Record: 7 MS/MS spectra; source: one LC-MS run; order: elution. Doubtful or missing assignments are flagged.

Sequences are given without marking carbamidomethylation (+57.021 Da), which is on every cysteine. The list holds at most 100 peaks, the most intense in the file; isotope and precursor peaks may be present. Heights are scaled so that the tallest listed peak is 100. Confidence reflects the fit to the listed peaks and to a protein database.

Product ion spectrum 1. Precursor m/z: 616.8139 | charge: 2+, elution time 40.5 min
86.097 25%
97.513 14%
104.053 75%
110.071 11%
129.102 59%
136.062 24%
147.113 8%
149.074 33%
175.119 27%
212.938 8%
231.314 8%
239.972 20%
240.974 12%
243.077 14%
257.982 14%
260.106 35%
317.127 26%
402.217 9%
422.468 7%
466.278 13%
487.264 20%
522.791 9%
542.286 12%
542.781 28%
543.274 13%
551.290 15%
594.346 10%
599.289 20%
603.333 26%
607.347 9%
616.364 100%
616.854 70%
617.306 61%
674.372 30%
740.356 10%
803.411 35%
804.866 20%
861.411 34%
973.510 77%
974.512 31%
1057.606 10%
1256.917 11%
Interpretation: MQGLEAHKYR
How sure: 99%
Elemental formula: C53H85N17O15S; Stretches of unproven order: K8-Y9
Fragment annotation:
- 86.10: imm(L/I)
- 104.05: imm(M)
- 110.07: imm(H)
- 175.12: y1+
- 243.08: b2-NH3+
- 260.11: b2+
- 317.13: b3+
- 402.22: y6++
- 466.28: y3+
- 487.26: y8++
- 542.29: y9-H2O++
- 542.78: y9-NH3++
- 551.29: y9++
- 603.33: y4+
- 674.37: y5+
- 803.41: y6+
- 973.51: y8+
- 974.51: y8+ isotope

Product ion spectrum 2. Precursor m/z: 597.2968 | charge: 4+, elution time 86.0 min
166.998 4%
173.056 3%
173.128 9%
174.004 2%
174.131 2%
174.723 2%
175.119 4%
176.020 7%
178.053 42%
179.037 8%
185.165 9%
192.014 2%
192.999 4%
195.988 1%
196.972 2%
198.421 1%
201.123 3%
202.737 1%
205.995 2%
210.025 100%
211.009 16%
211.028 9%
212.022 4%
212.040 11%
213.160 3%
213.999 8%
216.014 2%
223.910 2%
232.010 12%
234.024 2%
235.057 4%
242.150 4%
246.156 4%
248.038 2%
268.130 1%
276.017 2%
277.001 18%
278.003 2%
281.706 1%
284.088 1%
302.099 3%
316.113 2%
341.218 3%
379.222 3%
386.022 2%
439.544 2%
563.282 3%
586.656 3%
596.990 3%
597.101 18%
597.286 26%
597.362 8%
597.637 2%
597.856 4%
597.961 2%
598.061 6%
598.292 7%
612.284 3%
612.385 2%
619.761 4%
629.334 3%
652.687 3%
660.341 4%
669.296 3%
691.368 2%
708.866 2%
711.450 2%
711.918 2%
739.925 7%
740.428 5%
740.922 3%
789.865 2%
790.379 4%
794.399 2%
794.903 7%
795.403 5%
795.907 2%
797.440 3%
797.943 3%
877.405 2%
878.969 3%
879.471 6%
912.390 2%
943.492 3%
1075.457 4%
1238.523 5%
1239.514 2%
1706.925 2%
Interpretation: DGEEAGAYDGPRTADGIVSHLKK
How sure: 90%
Elemental formula: C101H160N30O37; Stretches of unproven order: D1-G2, A5-A7, G10-I17, S19-K23
Fragment annotation:
- 173.06: b2+
- 284.09: b3-H2O+
- 302.10: b3+
- 612.39: y5+
- 652.69: y19+++
- 711.45: y6+
- 739.93: y14++
- 740.43: y14++ isotope
- 797.44: y15++
- 797.94: y15++ isotope
- 878.97: y16++
- 879.47: y16++ isotope

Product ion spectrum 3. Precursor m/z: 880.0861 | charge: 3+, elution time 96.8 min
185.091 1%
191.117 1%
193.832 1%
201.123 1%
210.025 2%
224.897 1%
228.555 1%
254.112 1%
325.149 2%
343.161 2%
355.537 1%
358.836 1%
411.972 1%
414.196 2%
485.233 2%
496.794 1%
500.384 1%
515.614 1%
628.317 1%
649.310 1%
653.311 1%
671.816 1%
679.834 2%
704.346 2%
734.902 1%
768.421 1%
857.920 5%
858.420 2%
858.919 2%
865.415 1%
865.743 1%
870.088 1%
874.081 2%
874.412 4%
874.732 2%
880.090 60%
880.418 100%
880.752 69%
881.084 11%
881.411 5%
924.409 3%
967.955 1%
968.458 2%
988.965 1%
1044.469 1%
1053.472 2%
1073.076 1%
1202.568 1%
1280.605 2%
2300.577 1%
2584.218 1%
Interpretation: AFTGREFDELNPSAQRDACLNAR
How sure: 60%
Fragment annotation:
- 185.09: int PS
- 191.12: a2+
- 679.83: y12++
- 704.35: y6+
- 857.92: y15++
- 858.42: y15++ isotope
- 858.92: y15++ 2nd isotope
- 874.08: parent-H2O+++
- 874.41: parent-NH3+++
- 880.09: parent+++
- 880.42: parent+++ isotope
- 880.75: parent+++ 2nd isotope
- 881.08: parent+++ 3rd isotope
- 924.41: b8+
- 967.96: b17++
- 968.46: b17++ isotope
- 988.97: y17++
- 1044.47: y18-H2O++
- 1053.47: b9+
- 1280.61: b11+

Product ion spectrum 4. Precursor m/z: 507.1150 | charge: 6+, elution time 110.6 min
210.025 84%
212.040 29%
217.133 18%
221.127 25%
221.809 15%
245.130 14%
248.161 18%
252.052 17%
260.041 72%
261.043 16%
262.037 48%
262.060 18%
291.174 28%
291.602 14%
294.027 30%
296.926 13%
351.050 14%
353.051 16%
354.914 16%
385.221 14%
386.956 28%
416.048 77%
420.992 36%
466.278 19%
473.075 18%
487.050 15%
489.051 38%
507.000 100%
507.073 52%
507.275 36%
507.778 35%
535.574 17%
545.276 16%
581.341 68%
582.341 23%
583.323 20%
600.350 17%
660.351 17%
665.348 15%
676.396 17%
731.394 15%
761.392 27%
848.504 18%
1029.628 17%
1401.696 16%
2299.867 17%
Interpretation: TFRLNEIDKESQKPFEVKGPLPVHTK
How sure: 60%
Fragment annotation:
- 221.13: a2+
- 248.16: y2+
- 291.17: y5++
- 385.22: y3+
- 466.28: y4-H2O+
- 581.34: y5+
- 582.34: y5+ isotope
- 676.40: y12++
- 761.39: b6+
- 848.50: y8+

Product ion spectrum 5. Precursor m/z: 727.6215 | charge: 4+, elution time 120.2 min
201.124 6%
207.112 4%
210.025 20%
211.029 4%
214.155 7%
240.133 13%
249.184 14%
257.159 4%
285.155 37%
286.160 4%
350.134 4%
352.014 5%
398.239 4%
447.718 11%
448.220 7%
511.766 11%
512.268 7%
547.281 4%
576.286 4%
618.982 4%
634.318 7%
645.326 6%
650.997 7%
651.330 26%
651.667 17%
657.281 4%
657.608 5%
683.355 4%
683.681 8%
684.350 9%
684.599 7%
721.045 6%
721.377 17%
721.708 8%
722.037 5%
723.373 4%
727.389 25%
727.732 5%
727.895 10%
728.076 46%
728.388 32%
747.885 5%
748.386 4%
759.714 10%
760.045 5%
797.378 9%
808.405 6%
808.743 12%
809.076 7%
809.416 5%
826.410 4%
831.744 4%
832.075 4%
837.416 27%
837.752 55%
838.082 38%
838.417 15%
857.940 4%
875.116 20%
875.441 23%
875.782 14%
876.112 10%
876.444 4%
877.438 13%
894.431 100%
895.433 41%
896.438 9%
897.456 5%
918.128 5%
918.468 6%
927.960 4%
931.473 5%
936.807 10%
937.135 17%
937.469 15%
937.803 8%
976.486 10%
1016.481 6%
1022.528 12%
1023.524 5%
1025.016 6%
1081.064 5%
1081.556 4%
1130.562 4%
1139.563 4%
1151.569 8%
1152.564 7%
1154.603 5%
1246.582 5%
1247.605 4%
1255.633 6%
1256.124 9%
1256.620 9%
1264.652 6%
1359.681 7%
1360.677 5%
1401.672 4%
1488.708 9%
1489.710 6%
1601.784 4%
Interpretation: VGQISFDLPRQGDMVLEKPYSEATAR
How sure: 99%
Elemental formula: C127H203N35O41S; Stretches of unproven order: G2-Q3, F6-D7, R10-D13, M14-V15, E22-R26
Fragment annotation:
- 201.12: int IS
- 257.16: a3+
- 285.16: b3+
- 286.16: b3+ isotope
- 350.13: int SFD
- 398.24: b4+
- 447.72: y8++
- 448.22: y8++ isotope
- 511.77: y9++
- 512.27: y9++ isotope
- 547.28: y5+
- 576.29: y10++
- 634.32: y6+
- 651.00: y17+++
- 683.36: y18+++
- 721.05: y19+++
- 723.37: parent-NH3++++
- 747.89: y13++
- 748.39: y13++ isotope
- 797.38: y7+
- 808.41: y21+++
- 808.74: y21+++ isotope
- 809.08: y21+++ 2nd isotope
- 809.42: y21+++ 3rd isotope
- 837.42: y22+++
- 837.75: y22+++ isotope
- 838.08: y22+++ 2nd isotope
- 838.42: y22+++ 3rd isotope
- 875.12: y23+++
- 894.43: y8+
- 895.43: y8+ isotope
- 896.44: y8+ 2nd isotope
- 936.81: y25+++
- 937.14: y25+++ isotope
- 937.47: y25+++ 2nd isotope
- 937.80: y25+++ 3rd isotope
- 1022.53: y9+
- 1023.52: y9+ isotope
- 1081.06: y19++
- 1151.57: y10+
- 1152.56: y10+ isotope
- 1255.63: y22++
- 1256.12: y22++ isotope
- 1256.62: y22++ 2nd isotope
- 1264.65: y11+

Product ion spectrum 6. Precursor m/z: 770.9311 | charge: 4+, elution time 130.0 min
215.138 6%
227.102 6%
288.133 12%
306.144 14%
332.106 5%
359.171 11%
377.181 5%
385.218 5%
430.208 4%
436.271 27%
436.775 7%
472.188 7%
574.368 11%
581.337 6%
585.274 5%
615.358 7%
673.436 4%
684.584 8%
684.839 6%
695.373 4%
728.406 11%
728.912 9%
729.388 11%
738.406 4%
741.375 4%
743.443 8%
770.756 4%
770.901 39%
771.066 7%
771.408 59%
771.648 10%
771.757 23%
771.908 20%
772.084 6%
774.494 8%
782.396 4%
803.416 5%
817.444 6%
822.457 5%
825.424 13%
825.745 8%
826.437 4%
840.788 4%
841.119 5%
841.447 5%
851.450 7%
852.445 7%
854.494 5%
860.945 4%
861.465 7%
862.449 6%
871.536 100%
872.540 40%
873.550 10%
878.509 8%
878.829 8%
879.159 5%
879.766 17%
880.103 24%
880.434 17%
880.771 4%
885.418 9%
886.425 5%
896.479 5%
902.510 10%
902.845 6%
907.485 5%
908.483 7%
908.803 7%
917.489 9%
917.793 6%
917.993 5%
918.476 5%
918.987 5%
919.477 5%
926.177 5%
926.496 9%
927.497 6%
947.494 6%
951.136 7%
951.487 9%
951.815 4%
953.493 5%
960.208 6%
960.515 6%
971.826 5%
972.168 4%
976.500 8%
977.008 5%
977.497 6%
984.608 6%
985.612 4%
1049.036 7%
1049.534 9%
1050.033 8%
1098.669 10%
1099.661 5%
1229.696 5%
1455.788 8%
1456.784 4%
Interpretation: GFTAAGILSAHKIIASSPEMNLPTVSALRK
How sure: 90%
Elemental formula: C137H230N38O40S; Organism: Homo sapiens; Stretches of unproven order: G1-T3, G6-I13, I14-S17, P18-E19, S26-K30
Fragment annotation:
- 227.10: int PE
- 288.13: b3-H2O+
- 306.14: b3+
- 359.17: b4-H2O+
- 377.18: b4+
- 430.21: b5-H2O+
- 436.27: y8++
- 436.78: y8++ isotope
- 472.19: int PEMN
- 574.37: y5+
- 615.36: y11++
- 673.44: y6+
- 728.41: y13++
- 728.91: y13++ isotope
- 774.49: y7+
- 803.42: b24+++
- 854.49: y8-NH3+
- 871.54: y8+
- 872.54: y8+ isotope
- 873.55: y8+ 2nd isotope
- 878.51: y25+++
- 907.49: y17++
- 917.49: b19-H2O++
- 917.99: b19-H2O++ isotope
- 926.50: b19++
- 984.61: y9+
- 985.61: y9+ isotope
- 1049.04: b21++
- 1049.53: b21++ isotope
- 1050.03: b21++ 2nd isotope
- 1098.67: y10+
- 1229.70: y11+
- 1455.79: y13+
- 1456.78: y13+ isotope

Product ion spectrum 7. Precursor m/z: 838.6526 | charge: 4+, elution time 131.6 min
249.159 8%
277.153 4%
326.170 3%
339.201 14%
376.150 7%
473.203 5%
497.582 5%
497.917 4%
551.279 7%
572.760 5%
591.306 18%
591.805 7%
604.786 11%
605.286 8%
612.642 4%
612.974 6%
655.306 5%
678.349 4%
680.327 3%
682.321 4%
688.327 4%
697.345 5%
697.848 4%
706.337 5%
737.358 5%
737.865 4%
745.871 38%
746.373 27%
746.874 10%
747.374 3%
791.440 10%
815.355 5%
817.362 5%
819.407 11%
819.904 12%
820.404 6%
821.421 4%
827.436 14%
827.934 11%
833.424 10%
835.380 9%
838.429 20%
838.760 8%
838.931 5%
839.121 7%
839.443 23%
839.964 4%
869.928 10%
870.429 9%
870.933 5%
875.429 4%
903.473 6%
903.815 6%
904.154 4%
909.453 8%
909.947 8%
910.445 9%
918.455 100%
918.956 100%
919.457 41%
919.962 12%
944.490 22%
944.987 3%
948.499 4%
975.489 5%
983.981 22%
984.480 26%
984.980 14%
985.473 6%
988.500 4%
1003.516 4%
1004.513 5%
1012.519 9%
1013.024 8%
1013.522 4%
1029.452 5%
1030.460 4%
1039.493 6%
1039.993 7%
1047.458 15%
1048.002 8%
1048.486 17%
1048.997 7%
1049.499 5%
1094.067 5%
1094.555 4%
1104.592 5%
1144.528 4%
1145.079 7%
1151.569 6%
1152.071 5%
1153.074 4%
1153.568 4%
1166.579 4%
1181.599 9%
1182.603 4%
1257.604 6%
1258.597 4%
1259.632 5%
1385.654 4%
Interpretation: YLGDASVEPDPLQMPTFPPDYGFPERKER
How sure: 99%
Elemental formula: C152H223N37O47S; Organism: Homo sapiens; Stretches of unproven order: Y1-L2, G3-V7, P9-D10, P11-L12, P19-D20, Y21-R29
Fragment annotation:
- 249.16: a2+
- 277.15: b2+
- 326.17: int VEP
- 339.20: int PLQ
- 376.15: int PDY
- 473.20: int PPDY
- 497.58: y12+++
- 497.92: y12+++ isotope
- 551.28: int PDPLQ
- 591.31: y9++
- 591.81: y9++ isotope
- 612.64: y15+++
- 612.97: y15+++ isotope
- 655.31: int PTFPPD
- 678.35: a7+
- 682.32: int PDPLQM
- 688.33: b7-H2O+
- 697.35: y11++
- 697.85: y11++ isotope
- 706.34: b7+
- 737.36: y12-NH3++
- 737.87: y12-NH3++ isotope
- 745.87: y12++
- 746.37: y12++ isotope
- 746.87: y12++ 2nd isotope
- 747.37: y12++ 3rd isotope
- 817.36: b8-H2O+
- 819.41: y13++
- 819.90: y13++ isotope
- 820.40: y13++ 2nd isotope
- 835.38: b8+
- 869.93: y14++
- 870.43: y14++ isotope
- 870.93: y14++ 2nd isotope
- 909.45: y15-H2O++
- 909.95: y15-H2O++ isotope
- 910.45: y15-H2O++ 2nd isotope
- 918.46: y15++
- 918.96: y15++ isotope
- 919.46: y15++ 2nd isotope
- 919.96: y15++ 3rd isotope
- 944.49: y7-NH3+
- 983.98: y16++
- 984.48: y16++ isotope
- 984.98: y16++ 2nd isotope
- 985.47: y16++ 3rd isotope
- 1029.45: b10-H2O+
- 1030.46: b10-H2O+ isotope
- 1039.49: y17-NH3++
- 1039.99: y17-NH3++ isotope
- 1047.46: b10+
- 1048.00: y17++
- 1181.60: y9+
- 1182.60: y9+ isotope
- 1257.60: b12+
- 1258.60: b12+ isotope
- 1385.65: b13+

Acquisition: The study covers Homo sapiens and Mus musculus. Digest: trypsin. The peptides were measured on Q Exactive.